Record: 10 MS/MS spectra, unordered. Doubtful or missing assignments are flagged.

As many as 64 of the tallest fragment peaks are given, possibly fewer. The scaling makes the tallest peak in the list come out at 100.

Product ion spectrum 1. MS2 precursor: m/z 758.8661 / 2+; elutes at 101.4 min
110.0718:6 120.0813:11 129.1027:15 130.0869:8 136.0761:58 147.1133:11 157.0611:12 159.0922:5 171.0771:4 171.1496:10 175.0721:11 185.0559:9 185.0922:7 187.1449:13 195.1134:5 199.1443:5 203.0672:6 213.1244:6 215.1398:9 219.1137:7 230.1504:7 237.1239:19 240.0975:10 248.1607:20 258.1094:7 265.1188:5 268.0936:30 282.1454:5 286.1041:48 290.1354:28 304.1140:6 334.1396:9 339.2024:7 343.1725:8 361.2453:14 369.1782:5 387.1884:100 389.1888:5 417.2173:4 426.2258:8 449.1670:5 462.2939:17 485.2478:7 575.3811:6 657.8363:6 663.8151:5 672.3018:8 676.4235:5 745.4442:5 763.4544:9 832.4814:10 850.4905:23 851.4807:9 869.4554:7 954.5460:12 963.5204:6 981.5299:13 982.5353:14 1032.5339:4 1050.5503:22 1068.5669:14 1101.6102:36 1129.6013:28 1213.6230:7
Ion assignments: nothing assigned
Match: unassigned

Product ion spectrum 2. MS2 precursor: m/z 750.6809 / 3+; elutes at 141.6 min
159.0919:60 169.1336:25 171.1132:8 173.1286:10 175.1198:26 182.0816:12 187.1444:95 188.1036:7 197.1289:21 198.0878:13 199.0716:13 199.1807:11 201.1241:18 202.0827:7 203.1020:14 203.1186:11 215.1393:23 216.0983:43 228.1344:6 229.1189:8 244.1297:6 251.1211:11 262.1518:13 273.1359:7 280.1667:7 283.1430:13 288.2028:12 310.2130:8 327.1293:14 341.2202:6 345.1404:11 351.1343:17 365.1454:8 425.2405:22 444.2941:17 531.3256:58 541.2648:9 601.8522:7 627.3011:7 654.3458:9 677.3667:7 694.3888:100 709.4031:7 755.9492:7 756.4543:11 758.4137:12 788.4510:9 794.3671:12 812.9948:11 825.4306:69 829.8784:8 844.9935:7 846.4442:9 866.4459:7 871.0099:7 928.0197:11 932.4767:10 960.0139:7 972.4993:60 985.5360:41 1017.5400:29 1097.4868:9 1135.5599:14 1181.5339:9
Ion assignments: y1 +R 175.1198, y2 +L 288.2028, y3 +K(fo) 444.2941, y4 +S 531.3256, y5 +Y 694.3888, y6 +M 825.4306, y7 +F 972.4993, y8 +Y 1135.5599, b2 +NT 216.0983, b3 +E 345.1404, b5 +PV 541.2648, b6 +L 654.3458, y5-NH3 677.3667, b2-H2O 198.0878, b2-NH3 199.0716, b3-H2O 327.1293, a2 188.1036, int(PV-CO) 169.1336, int(PV) 197.1289, int(LD-CO) 201.1241, int(LD) 229.1189, int(SK(fo)) 244.1297, int(PVL) 310.2130, int(PVLD) 425.2405, int(PVLDSD) 627.3011
Match: NTEPVLDSDGSYFMYSK(fo)LR, fairly confident, 90%
Bonds covered: 12 of 18

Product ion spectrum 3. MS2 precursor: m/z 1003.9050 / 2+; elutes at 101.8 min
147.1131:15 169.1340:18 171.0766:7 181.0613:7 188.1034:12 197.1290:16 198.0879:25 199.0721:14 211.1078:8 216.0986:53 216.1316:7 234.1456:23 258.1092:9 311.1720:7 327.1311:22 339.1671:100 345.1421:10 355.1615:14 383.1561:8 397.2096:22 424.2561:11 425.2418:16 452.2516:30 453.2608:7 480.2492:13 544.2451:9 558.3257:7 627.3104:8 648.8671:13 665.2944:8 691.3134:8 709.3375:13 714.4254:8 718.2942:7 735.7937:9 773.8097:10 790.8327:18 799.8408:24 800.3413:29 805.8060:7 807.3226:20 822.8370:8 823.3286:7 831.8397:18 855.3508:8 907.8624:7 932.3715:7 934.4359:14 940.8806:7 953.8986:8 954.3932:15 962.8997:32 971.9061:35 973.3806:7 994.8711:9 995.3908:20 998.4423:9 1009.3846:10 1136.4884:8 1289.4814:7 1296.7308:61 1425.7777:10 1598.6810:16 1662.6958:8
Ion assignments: y1 +K 147.1131, y2 +S 234.1456, y3 +Y 397.2096, y4 +M(ox) 544.2451, y5 +F 691.3134, y14++ 831.8397, b2 +NT 216.0986, b3 +E 345.1421, b7 807.3226, b9 +SD 1009.3846, y4-CH4SO 480.2492, y8-CH4SO 934.4359, y10-CH4SO 1136.4884, y14-CH4SO 1598.6810, y14-CH4SO++ 799.8408, y14-H2O++ 822.8370, y14-NH3++ 823.3286, b2-H2O 198.0879, b2-NH3 199.0721, b3-H2O 327.1311, a2 188.1034, precursor-CH4SO++ 971.9061, precursor-NH3++ 995.3908, y14-CH4SO++ 13C 800.3413
Match: NTEPVLDSDGSYFM(ox)YSK, carrying a calcium ion in place of two protons (+37.947 Da) at an undetermined site, fairly confident, 90%

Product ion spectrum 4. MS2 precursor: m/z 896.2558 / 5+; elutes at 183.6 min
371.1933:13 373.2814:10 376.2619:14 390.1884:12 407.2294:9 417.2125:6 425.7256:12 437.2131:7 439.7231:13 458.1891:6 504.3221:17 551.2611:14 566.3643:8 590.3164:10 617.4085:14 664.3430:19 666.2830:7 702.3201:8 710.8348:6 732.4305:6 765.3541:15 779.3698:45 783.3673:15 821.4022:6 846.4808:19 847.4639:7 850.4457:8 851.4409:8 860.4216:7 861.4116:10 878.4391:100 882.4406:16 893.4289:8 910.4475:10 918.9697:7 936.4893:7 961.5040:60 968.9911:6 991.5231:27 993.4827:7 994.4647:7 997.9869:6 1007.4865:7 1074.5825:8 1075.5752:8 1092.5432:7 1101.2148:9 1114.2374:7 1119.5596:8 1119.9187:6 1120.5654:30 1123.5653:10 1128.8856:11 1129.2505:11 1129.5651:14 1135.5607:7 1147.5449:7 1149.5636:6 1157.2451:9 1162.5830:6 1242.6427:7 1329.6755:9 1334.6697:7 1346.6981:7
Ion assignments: y3 +LIK 373.2814, y4 +M 504.3221, y5 +I 617.4085, y6 +D 732.4305, y7 +N 846.4808, y8 +D 961.5040, y9 +L 1074.5825, y12 +GNT 1346.6981, y16++ 910.4475, y30+++ 1119.5596, y31+++ +E 1162.5830, b4 437.2131, b5 +N 551.2611, b6 +I 664.3430, b7 +D 779.3698, b7++ 390.1884, b8 +V 878.4391, b8++ 439.7231, b9 +L 991.5231, b10 +E 1120.5654, b13++ +GNE 710.8348, b30+++ 1101.2148, y12-NH3 1329.6755, b8-H2O 860.4216, b8-NH3 861.4116, b13-NH3++ 702.3201, a8 850.4457, int(LDND) 458.1891
Match: LGEHNIDVLEGNEQFINAAKIITHPN(deam)FNGNTLDNDIMLIK via the M+1 peak, leaning, 70%; else something else, doubtful, 30%

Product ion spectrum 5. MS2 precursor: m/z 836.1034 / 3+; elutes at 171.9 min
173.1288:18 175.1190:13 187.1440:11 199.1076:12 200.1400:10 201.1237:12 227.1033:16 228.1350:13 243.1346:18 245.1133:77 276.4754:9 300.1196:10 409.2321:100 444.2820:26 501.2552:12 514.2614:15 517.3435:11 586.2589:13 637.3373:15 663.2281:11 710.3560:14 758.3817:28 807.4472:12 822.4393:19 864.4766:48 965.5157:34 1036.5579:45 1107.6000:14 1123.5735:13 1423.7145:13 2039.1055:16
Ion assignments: y1 +R 175.1190, y3 +PH 409.2321, y5 +ID 637.3373, y7 +GI 807.4472, y8 +G 864.4766, y9 +T 965.5157, y10 +A 1036.5579, y11 +A 1107.6000, b2 +IS 201.1237, y16-H2O++ 822.4393, a2 173.1288, int(PE-CO) 199.1076, int(PE) 227.1033, int(GGI) 228.1350, int(LE) 243.1346
Match: ISPESTVMLLEAQAATGGIIDPHR, fairly confident, 90%
Bonds covered: 9 of 23

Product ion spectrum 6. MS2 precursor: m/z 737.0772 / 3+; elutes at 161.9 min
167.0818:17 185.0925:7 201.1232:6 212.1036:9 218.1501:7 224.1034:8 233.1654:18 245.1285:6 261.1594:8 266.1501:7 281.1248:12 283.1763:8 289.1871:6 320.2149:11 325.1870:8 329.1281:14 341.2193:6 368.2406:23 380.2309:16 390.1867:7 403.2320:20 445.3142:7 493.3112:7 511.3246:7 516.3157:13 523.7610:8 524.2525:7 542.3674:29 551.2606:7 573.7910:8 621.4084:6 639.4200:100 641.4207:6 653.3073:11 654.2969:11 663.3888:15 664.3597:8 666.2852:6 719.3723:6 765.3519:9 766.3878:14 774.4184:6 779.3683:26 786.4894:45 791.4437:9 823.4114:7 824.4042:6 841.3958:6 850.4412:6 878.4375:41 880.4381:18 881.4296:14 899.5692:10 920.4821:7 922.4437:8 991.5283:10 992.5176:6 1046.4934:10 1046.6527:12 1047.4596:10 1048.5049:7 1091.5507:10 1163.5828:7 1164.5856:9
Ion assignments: y3 +K(cam)IK 445.3142, y4 +P 542.3674, y5 +P 639.4200, y5++ 320.2149, y6 +F 786.4894, y7 +I 899.5692, y8 +F 1046.6527, b3 +C(cam)PA 329.1281, b6 +PNL 653.3073, b7 +L 766.3878, b8 +G 823.4114, b9 +G 880.4381, b12 +PSV 1163.5828, int(GGP) 212.1036, int(PAP) 266.1501, int(PNL) 325.1870, int(NLL) 341.2193, int(PPK(cam)) 380.2309, int(PPK(cam)I) 493.3112, b12 13C 1164.5856
Match: C(cam)PAPNLLGGPSVFIFPPK(cam)IK, leaning, 65%; else C(cam)PAPNLLGGPSVFIFPPKIK(cam), doubtful, 5%; else something else, doubtful, 30%

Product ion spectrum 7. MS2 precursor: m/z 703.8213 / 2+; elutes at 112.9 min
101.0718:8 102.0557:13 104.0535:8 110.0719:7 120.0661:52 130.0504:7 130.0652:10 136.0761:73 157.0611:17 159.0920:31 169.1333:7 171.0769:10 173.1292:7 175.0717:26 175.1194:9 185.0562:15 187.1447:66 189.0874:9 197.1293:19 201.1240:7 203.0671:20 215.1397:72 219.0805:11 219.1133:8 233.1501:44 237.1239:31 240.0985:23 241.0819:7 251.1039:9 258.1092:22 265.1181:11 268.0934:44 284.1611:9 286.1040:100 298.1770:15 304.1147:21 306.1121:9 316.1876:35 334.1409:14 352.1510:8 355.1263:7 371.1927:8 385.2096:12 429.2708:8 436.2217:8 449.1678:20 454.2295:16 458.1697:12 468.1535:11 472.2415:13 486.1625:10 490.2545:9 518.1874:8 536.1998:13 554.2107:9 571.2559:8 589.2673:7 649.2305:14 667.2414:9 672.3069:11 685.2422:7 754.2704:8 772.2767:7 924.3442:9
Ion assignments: y1 +T 120.0661, y2 +L 233.1501, b2 +DS 203.0671, b3 +T 304.1147, b5 +YS 554.2107, b7 +MS 772.2767, y1-H2O 102.0557, y2-H2O 215.1397, y3-H2O 316.1876, y4-H2O 429.2708, b2-H2O 185.0562, b3-H2O 286.1040, b4-H2O 449.1678, b5-H2O 536.1998, b6-H2O 667.2414, b7-H2O 754.2704, a2 175.0717, int(ST-H2O) 171.0769, int(ST) 189.0874, int(SM) 219.0805, int(TY-CO) 237.1239, int(YS) 251.1039, int(TY) 265.1181, int(SMS) 306.1121, int(STY-H2O) 334.1409, int(STY) 352.1510, immonium M 104.0535, immonium Y 136.0761
Match: DSTYSMSSTLTLT, confident, 99%
Bonds covered: 6 of 12

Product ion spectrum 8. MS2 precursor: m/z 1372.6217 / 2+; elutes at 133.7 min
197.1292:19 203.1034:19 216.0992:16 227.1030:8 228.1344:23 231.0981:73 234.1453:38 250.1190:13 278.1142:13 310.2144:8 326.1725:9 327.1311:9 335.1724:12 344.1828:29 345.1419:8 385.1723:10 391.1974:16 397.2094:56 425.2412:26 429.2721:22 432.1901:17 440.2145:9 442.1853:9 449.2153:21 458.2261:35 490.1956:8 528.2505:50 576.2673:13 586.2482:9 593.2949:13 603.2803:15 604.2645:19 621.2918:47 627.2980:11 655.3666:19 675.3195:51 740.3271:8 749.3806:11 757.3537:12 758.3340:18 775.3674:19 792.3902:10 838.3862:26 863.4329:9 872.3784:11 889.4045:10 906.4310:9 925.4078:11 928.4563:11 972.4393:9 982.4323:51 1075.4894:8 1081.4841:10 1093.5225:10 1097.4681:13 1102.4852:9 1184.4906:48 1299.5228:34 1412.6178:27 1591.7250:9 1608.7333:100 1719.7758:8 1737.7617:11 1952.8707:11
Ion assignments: nothing assigned
Match: no peptide assigned

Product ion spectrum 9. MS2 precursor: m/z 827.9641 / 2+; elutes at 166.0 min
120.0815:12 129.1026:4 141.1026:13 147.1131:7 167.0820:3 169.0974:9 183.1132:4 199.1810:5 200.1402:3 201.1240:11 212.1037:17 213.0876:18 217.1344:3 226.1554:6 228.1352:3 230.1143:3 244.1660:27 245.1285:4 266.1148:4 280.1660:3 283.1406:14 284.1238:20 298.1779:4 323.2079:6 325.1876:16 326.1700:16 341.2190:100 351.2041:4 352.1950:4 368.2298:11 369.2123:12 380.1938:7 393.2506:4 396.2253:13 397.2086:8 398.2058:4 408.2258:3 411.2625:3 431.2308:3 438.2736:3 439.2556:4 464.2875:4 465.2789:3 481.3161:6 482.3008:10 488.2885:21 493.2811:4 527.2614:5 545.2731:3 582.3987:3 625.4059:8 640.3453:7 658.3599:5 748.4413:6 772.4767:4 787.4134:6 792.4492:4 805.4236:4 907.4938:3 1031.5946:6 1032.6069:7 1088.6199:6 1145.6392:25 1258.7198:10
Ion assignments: y1 +K 147.1131, y2 +P 244.1660, y3 +P 341.2190, y4 +F 488.2885, y6 +FI 748.4413, y9 +PSV 1031.5946, y10 +G 1088.6199, y11 +G 1145.6392, y12 +L 1258.7198, y15++ +PN(deam)L 792.4492, b2 +AP 169.0974, b3 +N(deam) 284.1238, b4 +L 397.2086, b10 907.4938, y1-H2O 129.1026, y2-H2O 226.1554, y3-H2O 323.2079, b3-H2O 266.1148, a2 141.1026, a4 369.2123, int(GGP) 212.1037, int(PN(deam)) 213.0876, int(FP-CO) 217.1344, int(LGG) 228.1352, int(FP) 245.1285, int(LGGP) 325.1876, int(PN(deam)L) 326.1700, int(FIF) 408.2258, int(PSVF) 431.2308, int(PN(deam)LL) 439.2556, immonium F 120.0815, y9 13C 1032.6069
Match: APN(deam)LLGGPSVFIFPPK, confident, 98%
Bonds covered: 12 of 15

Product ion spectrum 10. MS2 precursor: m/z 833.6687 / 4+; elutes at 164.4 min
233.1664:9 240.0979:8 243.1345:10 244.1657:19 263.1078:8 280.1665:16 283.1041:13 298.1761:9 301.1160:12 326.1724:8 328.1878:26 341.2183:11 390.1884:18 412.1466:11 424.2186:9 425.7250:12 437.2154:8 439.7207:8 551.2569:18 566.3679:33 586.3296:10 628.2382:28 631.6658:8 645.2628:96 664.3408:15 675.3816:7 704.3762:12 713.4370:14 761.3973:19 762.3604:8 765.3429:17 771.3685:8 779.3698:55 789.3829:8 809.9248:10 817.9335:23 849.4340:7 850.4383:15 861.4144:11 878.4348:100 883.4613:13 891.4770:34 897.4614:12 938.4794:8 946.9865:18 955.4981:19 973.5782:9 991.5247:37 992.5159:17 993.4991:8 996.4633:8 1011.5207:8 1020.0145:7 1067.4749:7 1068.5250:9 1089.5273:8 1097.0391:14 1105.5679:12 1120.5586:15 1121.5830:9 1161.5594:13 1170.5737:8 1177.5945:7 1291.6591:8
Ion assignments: y3 +YNK 424.2186, y26+++ 1011.5207, b4 437.2154, b5 +N 551.2569, b6 +I 664.3408, b7 +D 779.3698, b7++ 390.1884, b8 +V 878.4348, b8++ 439.7207, b9 +L 991.5247, b10 +E 1120.5586, b11 +G 1177.5945, b8-NH3 861.4144, b20-NH3++ 1089.5273, a8 850.4383, int(IDV) 328.1878
Match: LGEHNIDVLEGGEQFIDAEKIIRHPD(-h2o)YNK, doubtful, 10%; else LGEHNIDVLEGGEQFID(-h2o)AEKIIRHPDYNK, doubtful, 10%; else LGEHNIDVLEGGEQFIDAE(-h2o)KIIRHPDYNK, doubtful, 5%; else LGEHNIDVLEGGE(-h2o)QFIDAEKIIRHPDYNK, doubtful, 5%; else something else, leaning, 70%

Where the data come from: The protease used was trypsin. Which instrument and fragmentation? Q Exactive HF and HCD.